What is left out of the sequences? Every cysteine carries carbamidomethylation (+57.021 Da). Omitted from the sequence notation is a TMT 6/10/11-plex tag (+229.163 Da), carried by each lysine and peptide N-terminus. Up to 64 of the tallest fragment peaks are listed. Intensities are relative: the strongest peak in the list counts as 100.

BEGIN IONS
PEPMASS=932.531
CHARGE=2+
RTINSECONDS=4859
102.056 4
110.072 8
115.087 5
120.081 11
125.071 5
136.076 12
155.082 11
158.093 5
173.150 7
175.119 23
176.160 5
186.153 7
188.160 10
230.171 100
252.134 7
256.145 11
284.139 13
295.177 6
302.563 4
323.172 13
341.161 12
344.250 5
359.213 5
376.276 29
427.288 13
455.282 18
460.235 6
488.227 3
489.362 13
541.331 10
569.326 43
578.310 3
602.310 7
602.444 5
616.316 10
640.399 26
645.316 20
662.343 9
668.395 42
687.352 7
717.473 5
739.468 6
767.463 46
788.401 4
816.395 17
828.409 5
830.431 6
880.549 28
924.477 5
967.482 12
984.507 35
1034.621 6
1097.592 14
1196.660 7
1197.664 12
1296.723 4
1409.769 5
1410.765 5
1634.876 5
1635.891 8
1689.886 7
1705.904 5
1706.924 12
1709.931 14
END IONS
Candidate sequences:
#1 PQNVVLPGPAPWGFR (0.99)
Modified residues: only the fixed ones
Formula: C86[13C]4H135N22[15N]O20
Calculated monoisotopic mass: 1863.0358 Da
Intensity explained: 68%
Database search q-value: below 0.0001
Protein match: PDZ and LIM domain protein 3 (Pdlim3, O70209)
Protein's organism: Mus musculus
Fragment ions: y1 (175.119), y5 (662.343), y7 (830.431), y9 (984.507), y10 (1097.592), y11 (1196.660), y13 (1409.769), b2 (455.282), b3 (569.326), b4 (668.395), b5 (767.463), b6 (880.549), b8 (1034.621), y1-NH3 (158.093), y5-NH3 (645.316), y9-NH3 (967.482), a2 (427.288), a3 (541.331), a4 (640.399), a5 (739.468), PG internal (155.082), PGP internal (252.134), PW-CO internal (256.145), PW internal (284.139), PGPA internal (323.172), PWG internal (341.161), PWGF internal (488.227), imm(F) (120.081), tag ion (230.171), y13 13C (1410.765)

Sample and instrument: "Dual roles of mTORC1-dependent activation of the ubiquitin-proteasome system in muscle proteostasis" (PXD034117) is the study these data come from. Biological source: Mus musculus. Sample details: material: skeletal muscle. Proteins were proteolysed with trypsin. Measured on Q Exactive HF.